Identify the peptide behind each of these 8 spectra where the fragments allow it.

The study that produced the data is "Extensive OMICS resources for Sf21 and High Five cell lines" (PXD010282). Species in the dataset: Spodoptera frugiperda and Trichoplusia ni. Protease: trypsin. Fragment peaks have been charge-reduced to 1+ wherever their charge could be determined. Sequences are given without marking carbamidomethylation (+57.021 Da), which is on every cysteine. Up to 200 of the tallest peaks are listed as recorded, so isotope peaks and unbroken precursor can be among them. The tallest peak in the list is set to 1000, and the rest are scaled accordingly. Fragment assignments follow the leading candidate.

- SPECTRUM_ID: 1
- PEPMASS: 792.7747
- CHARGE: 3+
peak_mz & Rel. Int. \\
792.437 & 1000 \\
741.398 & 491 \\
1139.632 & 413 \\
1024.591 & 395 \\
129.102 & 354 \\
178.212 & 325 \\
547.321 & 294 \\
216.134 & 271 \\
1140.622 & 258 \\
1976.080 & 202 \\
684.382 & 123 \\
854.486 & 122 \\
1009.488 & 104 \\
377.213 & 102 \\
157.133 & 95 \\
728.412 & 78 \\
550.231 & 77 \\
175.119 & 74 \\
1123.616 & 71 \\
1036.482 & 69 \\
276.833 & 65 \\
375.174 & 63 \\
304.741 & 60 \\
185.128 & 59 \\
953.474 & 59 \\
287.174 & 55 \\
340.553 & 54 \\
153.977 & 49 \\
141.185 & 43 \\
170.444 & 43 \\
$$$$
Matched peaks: 157.133 (a2), 175.119 (y1), 185.128 (b2), 216.134 (SK internal), 287.174 (ASK internal), 377.213 (y3), 547.321 (y5), 684.382 (y6), 741.398 (y7), 792.437 (precursor(3+)), 854.486 (y8), 1024.591 (y10), 1123.616 (b11), 1139.632 (y11), 1976.080 (y19)
Candidates, best first:
1) LASKPIGVNENLN(+0.98)GLLGHGITTR picked at isotope +1	0.90

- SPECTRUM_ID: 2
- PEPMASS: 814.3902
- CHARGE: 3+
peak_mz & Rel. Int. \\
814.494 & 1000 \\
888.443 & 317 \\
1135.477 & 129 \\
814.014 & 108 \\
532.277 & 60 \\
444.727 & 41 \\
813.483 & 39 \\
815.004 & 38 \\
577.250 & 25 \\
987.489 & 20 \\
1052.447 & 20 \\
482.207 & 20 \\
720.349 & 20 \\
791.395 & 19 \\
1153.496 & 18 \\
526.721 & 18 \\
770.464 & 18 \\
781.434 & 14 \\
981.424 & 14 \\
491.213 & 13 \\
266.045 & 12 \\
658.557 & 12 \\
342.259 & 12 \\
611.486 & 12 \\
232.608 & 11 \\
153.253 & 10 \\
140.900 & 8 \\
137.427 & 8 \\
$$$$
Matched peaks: 444.727 (y10(2+)), 482.207 (b9-H2O(2+)), 491.213 (b9(2+)), 526.721 (b10(2+)), 532.277 (y6), 577.250 (b11(2+)), 720.349 (y8), 791.395 (y9), 888.443 (y10), 1052.447 (b10), 1135.477 (b11-H2O), 1153.496 (b11)
Candidates, best first:
1) DLN(+0.98)HGNNSQATISTVPATSPSSGGK	0.30
2) DLNHGN(+0.98)NSQATISTVPATSPSSGGK	0.30
3) DLNHGNN(+0.98)SQATISTVPATSPSSGGK	0.25

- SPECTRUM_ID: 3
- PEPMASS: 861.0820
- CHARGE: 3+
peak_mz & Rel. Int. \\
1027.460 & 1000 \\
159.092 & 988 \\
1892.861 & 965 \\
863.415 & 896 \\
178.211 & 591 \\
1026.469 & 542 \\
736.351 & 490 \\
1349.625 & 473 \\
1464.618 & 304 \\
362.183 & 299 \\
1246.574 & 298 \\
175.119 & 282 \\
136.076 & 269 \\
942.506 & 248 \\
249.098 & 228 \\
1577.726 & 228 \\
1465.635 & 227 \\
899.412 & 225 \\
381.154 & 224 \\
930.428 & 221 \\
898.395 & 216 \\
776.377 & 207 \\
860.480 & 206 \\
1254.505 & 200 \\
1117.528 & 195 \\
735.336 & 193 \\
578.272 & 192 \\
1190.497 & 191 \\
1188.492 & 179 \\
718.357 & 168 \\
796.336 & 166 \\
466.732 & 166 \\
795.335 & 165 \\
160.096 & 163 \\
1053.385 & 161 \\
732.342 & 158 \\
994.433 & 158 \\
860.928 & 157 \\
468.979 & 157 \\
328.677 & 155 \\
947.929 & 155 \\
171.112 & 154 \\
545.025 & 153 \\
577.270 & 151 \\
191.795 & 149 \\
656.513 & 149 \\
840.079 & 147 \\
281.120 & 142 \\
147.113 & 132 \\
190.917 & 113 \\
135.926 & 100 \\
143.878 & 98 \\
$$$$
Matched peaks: 147.113 (y1), 171.112 (b2), 776.377 (y6), 863.415 (y7), 1349.625 (y11), 1464.618 (y12), 1577.726 (y13), 1892.861 (y16)
Candidates, best first:
1) LGLGSM(+15.99)LSEVLDEEEVSKEDQEK picked at isotope +1	0.90

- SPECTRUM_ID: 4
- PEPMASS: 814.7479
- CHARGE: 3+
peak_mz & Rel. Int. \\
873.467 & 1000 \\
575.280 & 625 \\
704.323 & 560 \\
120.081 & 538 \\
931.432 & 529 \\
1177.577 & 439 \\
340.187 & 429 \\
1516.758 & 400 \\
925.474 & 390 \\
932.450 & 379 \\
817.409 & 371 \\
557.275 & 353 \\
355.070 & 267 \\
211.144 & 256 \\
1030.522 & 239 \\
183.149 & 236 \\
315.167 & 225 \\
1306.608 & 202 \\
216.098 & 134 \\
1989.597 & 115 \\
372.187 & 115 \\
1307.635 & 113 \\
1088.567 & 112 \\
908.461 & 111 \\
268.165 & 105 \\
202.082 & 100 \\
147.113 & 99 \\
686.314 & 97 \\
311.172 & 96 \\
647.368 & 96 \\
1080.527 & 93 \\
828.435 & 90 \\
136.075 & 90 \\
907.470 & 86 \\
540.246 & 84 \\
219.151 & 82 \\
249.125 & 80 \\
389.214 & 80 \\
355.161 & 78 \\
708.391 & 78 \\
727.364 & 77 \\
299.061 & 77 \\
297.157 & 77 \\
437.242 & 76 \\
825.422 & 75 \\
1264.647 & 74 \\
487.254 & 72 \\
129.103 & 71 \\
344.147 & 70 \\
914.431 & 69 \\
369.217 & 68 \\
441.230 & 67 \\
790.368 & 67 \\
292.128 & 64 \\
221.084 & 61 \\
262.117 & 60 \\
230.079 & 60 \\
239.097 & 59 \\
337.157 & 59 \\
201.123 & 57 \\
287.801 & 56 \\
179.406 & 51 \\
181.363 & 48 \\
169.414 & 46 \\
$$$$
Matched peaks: 120.081 (Imm-F), 129.103 (y1-H2O), 147.113 (y1), 183.149 (PI-CO internal), 201.123 (SI internal), 202.082 (b2), 211.144 (PI internal), 268.165 (APV internal), 297.157 (b3-H2O), 315.167 (b3), 340.187 (PIE internal), 344.147 (y6-NH3(2+)), 355.161 (b4-NH3), 372.187 (b4), 389.214 (y3), 487.254 (PIEF internal), 540.246 (b6-NH3), 557.275 (b6), 575.280 (y5), 686.314 (y6-H2O), 704.323 (y6), 817.409 (y7), 907.470 (b10-H2O), 908.461 (b10-NH3), 914.431 (y8-NH3), 925.474 (b10), 931.432 (y8), 1030.522 (y9), 1177.577 (y10), 1264.647 (b13), 1306.608 (y11), 1516.758 (y13)
Candidates, best first:
1) NSIGNAPVATPIEFVNIEGEQNK picked at isotope +1	0.99

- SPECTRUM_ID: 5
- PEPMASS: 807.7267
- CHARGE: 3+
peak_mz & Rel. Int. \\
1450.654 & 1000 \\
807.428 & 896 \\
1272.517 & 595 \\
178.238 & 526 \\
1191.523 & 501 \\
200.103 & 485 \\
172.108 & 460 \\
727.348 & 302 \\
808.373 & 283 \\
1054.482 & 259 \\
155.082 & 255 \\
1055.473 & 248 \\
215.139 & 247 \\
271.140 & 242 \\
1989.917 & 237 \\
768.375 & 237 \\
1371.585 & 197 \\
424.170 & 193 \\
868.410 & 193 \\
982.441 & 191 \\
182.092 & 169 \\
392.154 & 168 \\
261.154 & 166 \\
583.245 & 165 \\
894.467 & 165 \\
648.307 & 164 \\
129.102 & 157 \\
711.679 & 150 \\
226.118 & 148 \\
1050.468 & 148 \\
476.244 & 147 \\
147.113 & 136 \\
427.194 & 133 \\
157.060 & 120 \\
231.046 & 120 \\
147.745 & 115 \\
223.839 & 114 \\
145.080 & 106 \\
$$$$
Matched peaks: 129.102 (y1-H2O), 147.113 (y1), 172.108 (a2), 182.092 (b2-H2O), 200.103 (b2), 215.139 (IT internal), 261.154 (y2), 271.140 (b3), 427.194 (b5-H2O), 476.244 (y4), 727.348 (b8-H2O), 768.375 (b16-H2O(2+)), 868.410 (y7), 1054.482 (y9), 1191.523 (y10), 1450.654 (y13)
Candidates, best first:
1) QAASSATQLITSAHN(+0.98)ATQYNTNK	0.85

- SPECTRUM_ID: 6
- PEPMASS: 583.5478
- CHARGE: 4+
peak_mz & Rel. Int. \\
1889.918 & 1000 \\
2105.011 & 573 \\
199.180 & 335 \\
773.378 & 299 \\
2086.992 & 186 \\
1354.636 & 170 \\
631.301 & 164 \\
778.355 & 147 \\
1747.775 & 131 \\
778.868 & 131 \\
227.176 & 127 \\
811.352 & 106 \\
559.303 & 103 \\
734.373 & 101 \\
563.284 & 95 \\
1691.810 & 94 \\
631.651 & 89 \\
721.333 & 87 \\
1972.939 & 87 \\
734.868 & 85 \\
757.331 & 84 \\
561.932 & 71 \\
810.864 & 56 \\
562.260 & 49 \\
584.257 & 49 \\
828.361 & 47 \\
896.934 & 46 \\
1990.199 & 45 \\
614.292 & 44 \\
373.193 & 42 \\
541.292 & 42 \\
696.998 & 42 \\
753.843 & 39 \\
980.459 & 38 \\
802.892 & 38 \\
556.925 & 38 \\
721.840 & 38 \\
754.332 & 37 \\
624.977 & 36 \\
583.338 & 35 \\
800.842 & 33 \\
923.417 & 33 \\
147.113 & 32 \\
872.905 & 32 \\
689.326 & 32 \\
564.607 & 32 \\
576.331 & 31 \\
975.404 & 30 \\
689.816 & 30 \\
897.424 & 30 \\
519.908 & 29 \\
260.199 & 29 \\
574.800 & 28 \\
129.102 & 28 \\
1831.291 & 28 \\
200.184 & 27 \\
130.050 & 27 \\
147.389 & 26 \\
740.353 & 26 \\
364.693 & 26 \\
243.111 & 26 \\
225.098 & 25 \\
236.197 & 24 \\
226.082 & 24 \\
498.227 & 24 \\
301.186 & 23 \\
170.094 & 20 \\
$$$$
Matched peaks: 129.102 (y1-H2O), 147.113 (y1), 199.180 (a2), 200.184 (a2 M+1), 225.098 (SH internal), 227.176 (b2), 260.199 (y2), 563.284 (y9(2+)), 564.607 (y15(3+)), 734.373 (y13(2+)), 802.892 (y14(2+)), 896.934 (y16(2+)), 1354.636 (y12), 1691.810 (y15), 1889.918 (y17), 1972.939 (y18-H2O), 2086.992 (y20-H2O), 2105.011 (y20)
Candidates, best first:
1) LLGGTPTSHIGGDAEN(+0.98)RHQEIK	0.75
2) LLGGTPTSHIGGDAENRHQ(+0.98)EIK	0.10

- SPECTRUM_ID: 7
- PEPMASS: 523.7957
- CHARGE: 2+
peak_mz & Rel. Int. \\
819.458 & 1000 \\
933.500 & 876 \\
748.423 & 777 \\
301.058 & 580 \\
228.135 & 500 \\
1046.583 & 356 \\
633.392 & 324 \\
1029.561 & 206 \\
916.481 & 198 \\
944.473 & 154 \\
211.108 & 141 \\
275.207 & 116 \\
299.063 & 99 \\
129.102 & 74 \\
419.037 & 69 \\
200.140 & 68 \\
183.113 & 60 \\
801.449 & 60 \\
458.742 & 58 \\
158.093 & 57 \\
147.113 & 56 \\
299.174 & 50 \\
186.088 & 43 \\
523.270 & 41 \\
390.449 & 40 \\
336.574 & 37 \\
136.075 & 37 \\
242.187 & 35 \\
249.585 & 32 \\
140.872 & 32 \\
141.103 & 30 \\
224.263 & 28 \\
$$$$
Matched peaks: 129.102 (y1-H2O), 147.113 (y1), 158.093 (NA-CO internal), 186.088 (NA internal), 200.140 (a2), 211.108 (b2-NH3), 228.135 (b2), 242.187 (LK internal), 275.207 (y2), 299.174 (b3), 458.742 (y9-NH3(2+)), 633.392 (y6), 748.423 (y7), 801.449 (y8-H2O), 819.458 (y8), 916.481 (y9-NH3), 933.500 (y9), 1046.583 (precursor)
Candidates, best first:
1) INAN(+0.98)GTSLKK	0.99

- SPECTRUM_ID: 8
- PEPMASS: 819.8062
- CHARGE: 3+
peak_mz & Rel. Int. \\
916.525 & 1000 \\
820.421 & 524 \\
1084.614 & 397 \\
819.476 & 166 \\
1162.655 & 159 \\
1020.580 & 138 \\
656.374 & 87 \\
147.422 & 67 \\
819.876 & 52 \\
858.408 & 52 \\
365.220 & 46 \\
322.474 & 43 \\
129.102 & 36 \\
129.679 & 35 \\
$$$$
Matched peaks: 129.102 (y1-H2O), 365.220 (PPVA internal), 656.374 (b7), 819.476 (precursor(3+)), 916.525 (y10), 1020.580 (b11), 1084.614 (y12), 1162.655 (b13)
Candidates, best first:
1) KLAASGQPPVAAAPLPAPPPAAAPAPK picked at isotope +1	0.60